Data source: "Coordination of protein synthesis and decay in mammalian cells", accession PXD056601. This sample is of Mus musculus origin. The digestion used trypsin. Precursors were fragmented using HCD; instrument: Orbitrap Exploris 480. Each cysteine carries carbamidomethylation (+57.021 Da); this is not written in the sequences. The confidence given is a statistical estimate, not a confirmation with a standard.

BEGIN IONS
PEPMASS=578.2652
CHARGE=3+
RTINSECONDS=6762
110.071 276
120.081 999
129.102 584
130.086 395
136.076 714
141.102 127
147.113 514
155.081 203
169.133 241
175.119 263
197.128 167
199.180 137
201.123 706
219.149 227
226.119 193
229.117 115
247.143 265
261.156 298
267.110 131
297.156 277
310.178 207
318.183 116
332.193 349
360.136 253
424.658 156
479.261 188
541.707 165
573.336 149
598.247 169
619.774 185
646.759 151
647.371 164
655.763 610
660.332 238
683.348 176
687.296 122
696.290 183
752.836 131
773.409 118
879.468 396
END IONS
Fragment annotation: 110.07 (H immonium), 120.08 (F immonium), 129.10 (y1-H2O), 130.09 (y1-NH3), 136.08 (Y immonium), 147.11 (y1), 201.12 (a2), 229.12 (b2), 261.16 (internal LF), 310.18 (y2), 360.14 (b6²⁺), 424.66 (b7²⁺), 598.25 (b10²⁺), 646.76 (b11-H2O²⁺), 655.76 (b11²⁺), 687.30 (y11-H2O²⁺), 696.29 (y11²⁺), 752.84 (y12²⁺)
Shortlist: {"DLISHDELFSDIYK + a potassium ion in place of a proton (+37.956 Da) (site open)": 0.90}
Source protein: Translationally-controlled tumor protein (Tpt1, P63028)
Position in protein: 6-19
Protein's organism: Mus musculus
Precursor neutral mass: 1731.774 Da